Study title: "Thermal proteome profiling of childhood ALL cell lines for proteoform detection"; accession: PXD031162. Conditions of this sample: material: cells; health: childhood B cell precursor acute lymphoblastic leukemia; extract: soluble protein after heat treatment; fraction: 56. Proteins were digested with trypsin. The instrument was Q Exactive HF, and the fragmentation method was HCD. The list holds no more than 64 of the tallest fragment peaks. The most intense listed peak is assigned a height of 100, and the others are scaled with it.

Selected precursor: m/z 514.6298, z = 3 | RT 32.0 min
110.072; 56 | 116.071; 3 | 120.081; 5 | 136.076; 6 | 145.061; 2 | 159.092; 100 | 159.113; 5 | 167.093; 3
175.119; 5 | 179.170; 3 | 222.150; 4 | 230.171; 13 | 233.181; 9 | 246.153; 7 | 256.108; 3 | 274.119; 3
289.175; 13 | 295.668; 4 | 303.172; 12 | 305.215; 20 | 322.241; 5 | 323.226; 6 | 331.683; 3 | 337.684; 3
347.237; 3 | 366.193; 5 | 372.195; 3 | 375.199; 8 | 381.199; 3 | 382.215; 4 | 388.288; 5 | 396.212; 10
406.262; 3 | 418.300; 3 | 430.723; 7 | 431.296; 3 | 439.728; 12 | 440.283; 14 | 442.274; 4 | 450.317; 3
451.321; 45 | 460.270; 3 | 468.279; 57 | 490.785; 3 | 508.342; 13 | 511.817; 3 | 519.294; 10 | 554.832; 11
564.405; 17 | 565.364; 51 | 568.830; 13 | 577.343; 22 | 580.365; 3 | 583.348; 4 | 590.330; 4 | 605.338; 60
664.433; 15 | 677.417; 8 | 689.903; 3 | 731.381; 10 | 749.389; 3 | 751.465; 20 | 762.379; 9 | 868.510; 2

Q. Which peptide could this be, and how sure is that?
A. (tmtpro)-YHWSVGGK(tmtpro) (99%)

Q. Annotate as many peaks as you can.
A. imm. H at 110.072, imm. Y at 136.076, imm. W at 159.092, internal WS-H2O at 256.108, internal WS at 274.119, b2^2 at 303.172, whole tag at 305.215, b3^2 at 396.212, b4-H2O^2 at 430.723, b4^2 at 439.728, a1 at 440.283, y1 at 451.321, y6-H2O^2 at 460.270, b1 at 468.279, y2 at 508.342, y3 at 565.364, a2 at 577.343, b2 at 605.338, y4 at 664.433, y5 at 751.465

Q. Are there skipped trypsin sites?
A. No missed sites.

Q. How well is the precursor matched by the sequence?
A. The calculated m/z is 514.6289, so the error is +1.8 ppm.

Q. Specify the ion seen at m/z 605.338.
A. Identity of m/z 605.338: b2 - the first 2 residues (YH), charge 1+.